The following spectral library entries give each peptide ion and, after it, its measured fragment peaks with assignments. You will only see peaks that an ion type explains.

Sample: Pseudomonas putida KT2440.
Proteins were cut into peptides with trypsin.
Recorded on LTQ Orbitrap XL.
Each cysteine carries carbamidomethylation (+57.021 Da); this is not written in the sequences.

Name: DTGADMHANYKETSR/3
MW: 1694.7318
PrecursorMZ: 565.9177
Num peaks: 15
175.118 69 y1
189.087 648 a2
199.072 138 b2-H2O
217.081 195 b2
256.093 134 b3-H2O
274.104 40 b3
492.240 182 y4
493.891 72 y13+++
553.273 260 y9++
618.794 228 y10++
676.305 248 y11++
711.823 136 y12++
740.336 999 y13++
897.446 34 y7
968.479 149 y8
Est. probability: 0.99